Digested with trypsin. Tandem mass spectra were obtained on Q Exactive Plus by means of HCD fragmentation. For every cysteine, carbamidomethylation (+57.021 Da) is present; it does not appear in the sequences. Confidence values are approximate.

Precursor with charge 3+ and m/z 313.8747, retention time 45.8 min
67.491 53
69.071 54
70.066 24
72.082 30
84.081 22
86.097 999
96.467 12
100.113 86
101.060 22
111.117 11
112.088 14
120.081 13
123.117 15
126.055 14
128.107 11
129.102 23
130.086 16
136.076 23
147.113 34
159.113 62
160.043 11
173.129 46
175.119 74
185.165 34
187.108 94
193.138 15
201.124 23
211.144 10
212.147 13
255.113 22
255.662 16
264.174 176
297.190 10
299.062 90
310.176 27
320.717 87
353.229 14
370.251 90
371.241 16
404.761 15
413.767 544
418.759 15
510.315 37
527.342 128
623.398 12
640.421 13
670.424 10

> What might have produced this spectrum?
ISVIPVRR
Confidence in the match: 99%

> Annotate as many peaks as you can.
y1 = 175.119, y4 = 527.342, y4(2+) = 264.174, y5 = 640.421, y5(2+) = 320.717, y6(2+) = 370.251, y7(2+) = 413.767, b2 = 201.124, y4-NH3 = 510.315, y4-NH3(2+) = 255.662, y5-NH3 = 623.398, y7-H2O(2+) = 404.761, a2 = 173.129, internal-SV-CO = 159.113, internal-SV = 187.108, internal-IP = 211.144, internal-PVR = 353.229, immonium P = 70.066, immonium V = 72.082, immonium L/I = 86.097, immonium R-NH3 = 112.088

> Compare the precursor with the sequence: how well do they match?
Calculated m/z: 313.8748; error: -0.3 ppm.

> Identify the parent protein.
Small ribosomal subunit protein uS5 (WBGene00106788, A0A454XPP7, Pristionchus pacificus), residues 158 to 165.